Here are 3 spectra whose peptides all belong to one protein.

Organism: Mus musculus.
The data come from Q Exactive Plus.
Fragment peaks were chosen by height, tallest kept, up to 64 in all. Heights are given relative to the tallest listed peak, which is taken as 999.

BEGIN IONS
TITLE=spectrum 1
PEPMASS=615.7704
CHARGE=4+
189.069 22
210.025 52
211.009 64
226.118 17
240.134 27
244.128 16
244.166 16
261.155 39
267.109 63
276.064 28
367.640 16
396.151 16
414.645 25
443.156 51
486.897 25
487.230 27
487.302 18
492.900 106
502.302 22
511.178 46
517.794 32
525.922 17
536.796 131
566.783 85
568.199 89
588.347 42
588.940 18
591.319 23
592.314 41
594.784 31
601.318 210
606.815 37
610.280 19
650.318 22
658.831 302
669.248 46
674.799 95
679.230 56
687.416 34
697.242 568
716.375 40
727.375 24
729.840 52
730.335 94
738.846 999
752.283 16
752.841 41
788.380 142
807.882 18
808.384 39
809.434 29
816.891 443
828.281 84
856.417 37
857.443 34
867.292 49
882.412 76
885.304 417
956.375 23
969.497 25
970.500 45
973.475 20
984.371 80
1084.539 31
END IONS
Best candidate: HEEDGEMGVC(+57.02)DEGGRDVTSRPK
Reliability: 99%
Assigned peaks: internal-MG at 189.069, y2 at 244.166, b2 at 267.109, internal-C(+57.02)D at 276.064, b3 at 396.151, b7 2+ at 414.645, b8 2+ at 443.156, y4 at 487.302, y13 3+ at 492.900, b4 at 511.178, y14 3+ at 525.922, y10 2+ at 536.796, b5 at 568.199, y5 at 588.347, y11-H2O 2+ at 592.314, y11 2+ at 601.318, y12-NH3 2+ at 650.318, y12 2+ at 658.831, a6 at 669.248, b6-H2O at 679.230, y6 at 687.416, b6 at 697.242, y13-H2O 2+ at 729.840, y13-NH3 2+ at 730.335, y13 2+ at 738.846, y14 2+ at 788.380, y15-H2O 2+ at 807.882, y15-NH3 2+ at 808.384, y15 2+ at 816.891, b7 at 828.281, b8-H2O at 867.292, y16 2+ at 882.412, b8 at 885.304, a9 at 956.375, b9 at 984.371

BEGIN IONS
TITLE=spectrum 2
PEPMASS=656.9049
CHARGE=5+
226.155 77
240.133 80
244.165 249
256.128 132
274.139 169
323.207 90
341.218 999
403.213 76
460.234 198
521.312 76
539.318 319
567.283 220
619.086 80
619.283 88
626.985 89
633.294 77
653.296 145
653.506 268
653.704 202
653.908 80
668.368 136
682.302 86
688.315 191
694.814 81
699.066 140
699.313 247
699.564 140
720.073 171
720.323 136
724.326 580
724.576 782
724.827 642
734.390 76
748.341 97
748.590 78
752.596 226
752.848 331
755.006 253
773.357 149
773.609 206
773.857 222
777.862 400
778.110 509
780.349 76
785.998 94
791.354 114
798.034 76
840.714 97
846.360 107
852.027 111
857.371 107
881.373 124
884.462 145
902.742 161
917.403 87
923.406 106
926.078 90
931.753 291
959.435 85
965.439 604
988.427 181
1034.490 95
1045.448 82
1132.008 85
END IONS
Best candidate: TATLTSGEEKPDRDLGNC(+57.02)SDVDNHEPTPPK
Reliability: 99%
Assigned peaks: y2-H2O at 226.155, y2 at 244.165, b3-H2O at 256.128, b3 at 274.139, y3-H2O at 323.207, y3 at 341.218, y7 2+ at 403.213, y8 2+ at 460.234, y5-H2O at 521.312, y5 at 539.318, y10 2+ at 567.283, p-H2O 5+ at 653.296, p-NH3 5+ at 653.506, p-NH3 5+ isotope at 653.704, p-NH3 5+ 2nd isotope at 653.908, y6 at 668.368, y20 3+ at 755.006, y22 3+ at 840.714, y24 3+ at 902.742, y25 3+ at 931.753, y26 3+ at 965.439, y9 at 1034.490, y20 2+ at 1132.008

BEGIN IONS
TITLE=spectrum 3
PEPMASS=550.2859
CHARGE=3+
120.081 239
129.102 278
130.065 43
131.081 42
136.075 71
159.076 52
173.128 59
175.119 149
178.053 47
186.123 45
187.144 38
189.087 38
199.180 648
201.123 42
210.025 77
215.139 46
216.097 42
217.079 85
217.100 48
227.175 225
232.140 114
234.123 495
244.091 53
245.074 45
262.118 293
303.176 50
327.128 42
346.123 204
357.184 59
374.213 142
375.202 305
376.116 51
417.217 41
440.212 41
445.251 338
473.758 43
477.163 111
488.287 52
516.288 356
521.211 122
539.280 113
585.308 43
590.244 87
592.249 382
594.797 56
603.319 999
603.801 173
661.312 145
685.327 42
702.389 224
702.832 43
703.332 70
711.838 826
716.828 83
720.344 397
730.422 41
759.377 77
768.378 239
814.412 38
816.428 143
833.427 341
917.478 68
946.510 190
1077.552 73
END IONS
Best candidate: ILTDEMLLKAC(+57.02)EGR
Reliability: 99%
Assigned peaks: y1 at 175.119, internal-LT-CO at 187.144, internal-TD-CO at 189.087, a2 at 199.180, internal-LT at 215.139, internal-TD at 217.079, b2 at 227.175, y2 at 232.140, internal-DE at 245.074, internal-TDE at 346.123, internal-DEM at 376.116, y7 2+ at 417.217, y8 2+ at 473.758, internal-TDEM at 477.163, y4 at 521.211, y9 2+ at 539.280, y5 at 592.249, y10-H2O 2+ at 594.797, y10 2+ at 603.801, y11 2+ at 661.312, b6-H2O at 685.327, y12-H2O 2+ at 702.832, b6 at 703.332, y12 2+ at 711.838, y6 at 720.344, y13-H2O 2+ at 759.377, y13 2+ at 768.378, y7 at 833.427, y8 at 946.510, y9 at 1077.552

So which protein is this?
G patch domain-containing protein 4 (Gpatch4, Q3TFK5).

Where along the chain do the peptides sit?
TATLTSGEEKPDRDLGNCSDVDNHEPTPPK (112-141), ILTDEMLLKACEGR (142-155), HEEDGEMGVCDEGGRDVTSRPK (292-313).

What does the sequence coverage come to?
The peptides cover 66 of the 415 residues, i.e. 16%.